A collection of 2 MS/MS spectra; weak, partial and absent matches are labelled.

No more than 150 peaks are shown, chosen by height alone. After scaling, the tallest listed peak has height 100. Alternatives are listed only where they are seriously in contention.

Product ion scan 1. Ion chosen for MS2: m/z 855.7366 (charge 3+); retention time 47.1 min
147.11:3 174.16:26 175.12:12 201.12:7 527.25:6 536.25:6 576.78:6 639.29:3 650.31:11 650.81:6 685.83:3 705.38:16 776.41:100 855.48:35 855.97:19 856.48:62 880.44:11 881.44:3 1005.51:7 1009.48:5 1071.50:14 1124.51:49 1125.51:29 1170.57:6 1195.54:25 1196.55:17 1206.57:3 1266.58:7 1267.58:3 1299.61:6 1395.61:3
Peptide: GM(+15.99)WGPRPTATVEAAN(+0.98)EQLDN(+0.98)YVK
Confidence: 70%
Alternative assignments: GM(+15.99)WGPRPTATVEAAN(+0.98)EQ(+0.98)LDNYVK, probability 10%
Annotation for the leading candidate: [(1124.51, "y9"), (1125.51, "y9 isotope"), (1195.54, "y10"), (1196.55, "y10 isotope"), (1071.50, "b10"), (650.31, "b12^2"), (880.44, "y7"), (201.12, "internal TV"), (1266.58, "y11"), (1170.57, "b11"), (650.81, "b12^2 isotope"), (1299.61, "b12"), (527.25, "b10-H2O^2"), (576.78, "b11-H2O^2"), (536.25, "b10^2"), (1009.48, "y8"), (1267.58, "y11 isotope"), (147.11, "y1"), (1395.61, "y12"), (685.83, "b13^2"), (881.44, "y7 isotope"), (639.29, "y5")]

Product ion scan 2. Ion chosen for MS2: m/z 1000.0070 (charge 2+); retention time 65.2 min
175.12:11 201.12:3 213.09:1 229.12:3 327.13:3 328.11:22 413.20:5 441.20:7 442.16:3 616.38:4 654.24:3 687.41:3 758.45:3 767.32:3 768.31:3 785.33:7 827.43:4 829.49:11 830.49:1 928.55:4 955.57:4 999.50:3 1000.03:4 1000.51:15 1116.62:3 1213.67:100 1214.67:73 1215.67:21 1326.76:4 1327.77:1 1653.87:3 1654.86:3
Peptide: ETNPDDLPGMVAAAGVLTAR at M+1
Confidence: 99%
Alternative assignments: none
Annotation: [(1213.67, "y13"), (1214.67, "y13 isotope"), (328.11, "b3-NH3"), (1215.67, "y13 2nd isotope"), (829.49, "y9"), (175.12, "y1"), (441.20, "internal PDDL"), (785.33, "b7"), (827.43, "y17^2"), (1326.76, "y14"), (616.38, "y6"), (928.55, "y10"), (201.12, "internal DL-CO"), (327.13, "b3-H2O"), (229.12, "internal DL"), (1654.86, "y17 isotope"), (442.16, "internal NPDD"), (654.24, "b6-H2O"), (999.50, "p^2"), (1116.62, "y12"), (768.31, "b7-H2O isotope"), (1653.87, "y17"), (767.32, "b7-H2O"), (758.45, "y8"), (687.41, "y7"), (213.09, "b2-H2O"), (830.49, "y9 isotope"), (1327.77, "y14 isotope")]

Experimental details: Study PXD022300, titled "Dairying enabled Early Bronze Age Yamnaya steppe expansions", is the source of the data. Conditions of this sample: organism: Homo sapiens; material: dental calculus (ancient). The protein sample was treated with trypsin for digestion. Instrument used: Q Exactive HF.